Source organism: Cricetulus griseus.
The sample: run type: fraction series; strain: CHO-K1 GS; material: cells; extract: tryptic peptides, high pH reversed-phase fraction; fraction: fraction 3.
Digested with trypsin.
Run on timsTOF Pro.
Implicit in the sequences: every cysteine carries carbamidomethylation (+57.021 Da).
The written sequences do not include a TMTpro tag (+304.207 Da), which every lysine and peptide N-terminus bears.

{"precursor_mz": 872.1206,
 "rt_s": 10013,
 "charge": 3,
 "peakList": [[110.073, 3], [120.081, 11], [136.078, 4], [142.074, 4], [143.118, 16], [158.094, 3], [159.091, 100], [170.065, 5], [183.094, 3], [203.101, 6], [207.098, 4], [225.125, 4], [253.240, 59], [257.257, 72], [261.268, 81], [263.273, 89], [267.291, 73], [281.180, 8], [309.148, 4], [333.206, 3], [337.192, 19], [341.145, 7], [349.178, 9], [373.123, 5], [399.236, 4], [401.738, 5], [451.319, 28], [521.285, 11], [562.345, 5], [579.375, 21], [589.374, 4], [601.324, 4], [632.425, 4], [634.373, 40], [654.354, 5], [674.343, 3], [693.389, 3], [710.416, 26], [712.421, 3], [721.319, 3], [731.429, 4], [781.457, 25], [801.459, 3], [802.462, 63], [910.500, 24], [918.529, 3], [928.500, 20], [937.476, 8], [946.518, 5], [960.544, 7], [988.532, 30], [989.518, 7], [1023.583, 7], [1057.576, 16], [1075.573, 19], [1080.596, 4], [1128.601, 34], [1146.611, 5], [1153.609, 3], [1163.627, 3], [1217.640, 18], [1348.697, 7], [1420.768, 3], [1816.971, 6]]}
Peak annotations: 451.319: y1, 579.375: y2, 710.416: y3, 781.457: y4, 910.500: y5, 1023.583: y6, 1080.596: y7, 521.285: b2, 634.373: b3, 731.429: b4, 802.462: b5, 988.532: b6, 1075.573: b7, 1146.611: b8, 1217.640: b9, 1348.697: b10, 562.345: y2-NH3, 693.389: y3-NH3, 1057.576: b7-H2O, 1128.601: b8-H2O, 960.544: a6, 159.091: imm. W
Candidates, best first:
* TDLPAWSAAMDAGLEAMQK, 99%
Modified residues: only the fixed ones | Calculated mass: 2613.3428 Da | Explained intensity: 46% | Cleavages seen: 16 of 18 | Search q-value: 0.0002